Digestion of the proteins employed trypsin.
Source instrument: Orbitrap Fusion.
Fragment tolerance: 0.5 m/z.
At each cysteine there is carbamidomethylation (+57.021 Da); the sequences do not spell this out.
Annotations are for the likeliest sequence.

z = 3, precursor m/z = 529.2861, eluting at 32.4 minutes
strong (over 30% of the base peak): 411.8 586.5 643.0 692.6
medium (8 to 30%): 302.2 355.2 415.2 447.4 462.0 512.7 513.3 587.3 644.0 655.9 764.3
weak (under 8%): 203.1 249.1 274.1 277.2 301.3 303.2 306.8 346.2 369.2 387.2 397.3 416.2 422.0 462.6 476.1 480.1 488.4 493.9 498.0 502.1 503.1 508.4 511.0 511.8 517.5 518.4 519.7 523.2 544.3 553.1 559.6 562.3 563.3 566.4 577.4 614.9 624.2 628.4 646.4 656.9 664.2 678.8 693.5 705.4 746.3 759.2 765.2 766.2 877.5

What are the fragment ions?
y7(2+): 355.2
y8(2+) +L: 411.8
y9(2+) +A: 447.4
y10(2+) +M: 512.7
y11(2+) +F: 586.5
y12(2+) +I: 643.0
y13(2+) +V: 692.6
y13(3+): 462.0
b2 +SD: 203.1
b3 +V: 302.2
b4 +I: 415.2
b5 +F: 562.3
b7 +MA: 764.3
b8 +L: 877.5
b4-H2O: 397.3
a3: 274.1
b4 M+1: 416.2
b5 M+1: 563.3
b7 M+1: 765.2

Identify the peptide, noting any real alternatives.
SDVIFMALPHGIASK
How sure: very high, 99%

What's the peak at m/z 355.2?
The peak at m/z 355.2 is the ion y7(2+), which here means the last 7 residues (PHGIASK), charge 2+.

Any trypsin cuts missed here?
None were missed.